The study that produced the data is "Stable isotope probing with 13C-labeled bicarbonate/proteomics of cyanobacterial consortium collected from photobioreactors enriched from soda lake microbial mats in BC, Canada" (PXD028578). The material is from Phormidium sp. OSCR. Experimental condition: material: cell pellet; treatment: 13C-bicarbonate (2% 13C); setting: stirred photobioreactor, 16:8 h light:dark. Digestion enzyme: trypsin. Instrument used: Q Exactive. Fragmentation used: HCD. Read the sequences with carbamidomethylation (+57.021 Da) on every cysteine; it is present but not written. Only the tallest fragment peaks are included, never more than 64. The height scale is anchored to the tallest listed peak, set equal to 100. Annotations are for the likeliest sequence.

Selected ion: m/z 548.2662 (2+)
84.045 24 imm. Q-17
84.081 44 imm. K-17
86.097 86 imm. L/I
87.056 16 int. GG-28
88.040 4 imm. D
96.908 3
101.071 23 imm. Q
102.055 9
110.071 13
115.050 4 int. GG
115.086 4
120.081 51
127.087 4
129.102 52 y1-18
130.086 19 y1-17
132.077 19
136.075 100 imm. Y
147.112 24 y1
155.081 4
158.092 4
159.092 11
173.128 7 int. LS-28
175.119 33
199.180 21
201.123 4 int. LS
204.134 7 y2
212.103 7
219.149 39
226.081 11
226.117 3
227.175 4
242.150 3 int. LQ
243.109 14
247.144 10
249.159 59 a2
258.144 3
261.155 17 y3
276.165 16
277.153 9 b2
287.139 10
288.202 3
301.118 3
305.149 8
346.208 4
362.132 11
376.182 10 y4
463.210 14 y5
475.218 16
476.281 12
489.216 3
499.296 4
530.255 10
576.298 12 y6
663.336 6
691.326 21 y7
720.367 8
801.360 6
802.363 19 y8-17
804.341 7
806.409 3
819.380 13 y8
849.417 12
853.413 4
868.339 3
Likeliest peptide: YLQDLSDGGK
Probability correct: 90%
Modifications: none
Chemical formula: C47H74N12O18
Calculated mass: 1094.5244 Da
Precursor mass error: -6.0 ppm
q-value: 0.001
Order not fixed by the main ion series: Y1-L2